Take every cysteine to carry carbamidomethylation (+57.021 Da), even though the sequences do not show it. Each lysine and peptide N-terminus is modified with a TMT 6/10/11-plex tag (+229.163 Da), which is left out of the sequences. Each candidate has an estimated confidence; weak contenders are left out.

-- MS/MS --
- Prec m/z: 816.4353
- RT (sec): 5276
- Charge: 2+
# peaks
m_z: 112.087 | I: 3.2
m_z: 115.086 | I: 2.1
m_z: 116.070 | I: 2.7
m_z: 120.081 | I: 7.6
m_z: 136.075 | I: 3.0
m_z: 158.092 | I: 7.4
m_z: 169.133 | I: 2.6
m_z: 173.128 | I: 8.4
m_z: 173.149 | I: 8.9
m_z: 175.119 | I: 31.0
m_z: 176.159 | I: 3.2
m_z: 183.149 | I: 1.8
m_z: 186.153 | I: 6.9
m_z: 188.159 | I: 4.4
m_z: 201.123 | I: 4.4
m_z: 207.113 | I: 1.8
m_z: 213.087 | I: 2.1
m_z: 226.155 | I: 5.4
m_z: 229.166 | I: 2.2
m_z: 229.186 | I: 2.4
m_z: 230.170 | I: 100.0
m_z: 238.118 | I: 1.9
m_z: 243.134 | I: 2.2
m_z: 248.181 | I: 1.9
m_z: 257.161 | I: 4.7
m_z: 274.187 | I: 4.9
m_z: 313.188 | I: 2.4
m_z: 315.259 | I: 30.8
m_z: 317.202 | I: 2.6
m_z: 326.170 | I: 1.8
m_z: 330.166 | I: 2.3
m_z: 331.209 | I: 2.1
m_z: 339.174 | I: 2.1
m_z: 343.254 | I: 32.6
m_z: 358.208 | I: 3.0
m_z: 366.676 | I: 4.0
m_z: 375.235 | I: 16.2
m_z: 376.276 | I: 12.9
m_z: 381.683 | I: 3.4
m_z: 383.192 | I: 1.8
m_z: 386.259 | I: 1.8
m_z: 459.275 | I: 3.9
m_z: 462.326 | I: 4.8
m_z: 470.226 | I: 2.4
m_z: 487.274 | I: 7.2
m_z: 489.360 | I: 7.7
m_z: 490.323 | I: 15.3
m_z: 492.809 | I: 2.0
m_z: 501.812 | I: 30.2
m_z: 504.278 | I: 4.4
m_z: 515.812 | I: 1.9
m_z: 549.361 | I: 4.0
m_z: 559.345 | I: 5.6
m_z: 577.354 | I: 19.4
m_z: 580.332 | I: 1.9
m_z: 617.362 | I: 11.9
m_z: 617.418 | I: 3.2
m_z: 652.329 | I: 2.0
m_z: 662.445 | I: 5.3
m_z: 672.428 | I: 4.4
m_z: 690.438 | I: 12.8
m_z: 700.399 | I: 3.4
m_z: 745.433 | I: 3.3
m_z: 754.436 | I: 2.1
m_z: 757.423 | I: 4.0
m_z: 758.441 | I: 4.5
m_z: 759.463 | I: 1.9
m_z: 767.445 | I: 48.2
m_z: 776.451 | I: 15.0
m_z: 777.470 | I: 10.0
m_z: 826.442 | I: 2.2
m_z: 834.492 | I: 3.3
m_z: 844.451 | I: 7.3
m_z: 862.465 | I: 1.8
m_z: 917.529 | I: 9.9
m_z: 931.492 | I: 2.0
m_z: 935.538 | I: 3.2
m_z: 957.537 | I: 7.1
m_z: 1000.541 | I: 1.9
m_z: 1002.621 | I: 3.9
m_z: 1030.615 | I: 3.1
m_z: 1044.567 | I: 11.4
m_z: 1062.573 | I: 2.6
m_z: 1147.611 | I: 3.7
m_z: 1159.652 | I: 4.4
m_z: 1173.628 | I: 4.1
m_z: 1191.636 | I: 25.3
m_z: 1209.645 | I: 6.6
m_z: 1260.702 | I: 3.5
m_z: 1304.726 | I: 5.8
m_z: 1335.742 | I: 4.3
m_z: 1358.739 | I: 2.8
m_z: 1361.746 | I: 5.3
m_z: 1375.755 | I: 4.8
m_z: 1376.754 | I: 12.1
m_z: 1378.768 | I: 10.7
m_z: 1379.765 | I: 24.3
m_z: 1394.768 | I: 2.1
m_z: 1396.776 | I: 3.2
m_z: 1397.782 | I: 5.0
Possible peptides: {"IFSLSGT[+79.9663]LETVR": "99%"}
Chemical formula: C67[13C]4H120N16[15N]O24P; Calculated mass: 1630.8534 Da; Explained intensity: 63%; Cleavages seen: 11 of 11; From protein: Polymerase delta-interacting protein 2 (POLDIP2, Q9Y2S7); Position in protein: 286-297; Residues the ladder does not order: none
Identified fragments: 112.09 immonium R-NH3 | 120.08 immonium F | 158.09 y1-NH3 | 173.13 internal SL-CO | 175.12 y1 | 201.12 internal SL | 230.17 cleaved tag | 243.13 internal LE | 257.16 y2-NH3 | 274.19 y2 | 315.26 a1 | 330.17 internal ETV | 343.25 b1 | 358.21 y3-NH3 | 375.24 y3 | 462.33 a2 | 490.32 b2 | 504.28 y4 | 549.36 a3 | 559.35 b3-H2O | 577.35 b3 | 617.36 y5 | 662.45 a4 | 672.43 b4-H2O | 690.44 b4 | 700.40 y6-H3PO4 | 757.42 y7-H3PO4 | 759.46 b5-H2O | 767.45 precursor-H3PO4++ | 777.47 b5 | 834.49 b6 | 844.45 y8-H3PO4 | 917.53 b7-H3PO4 | 957.54 y9-H3PO4 | 1030.62 b8-H3PO4 | 1044.57 y10-H3PO4 | 1159.65 b9-H3PO4 | 1191.64 y11-H3PO4 | 1260.70 b10-H3PO4

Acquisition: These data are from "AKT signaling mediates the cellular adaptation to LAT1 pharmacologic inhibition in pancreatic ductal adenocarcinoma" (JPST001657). Sample source (organism): Homo sapiens. Proteins were digested with trypsin. The mass spectrometer was Q Exactive.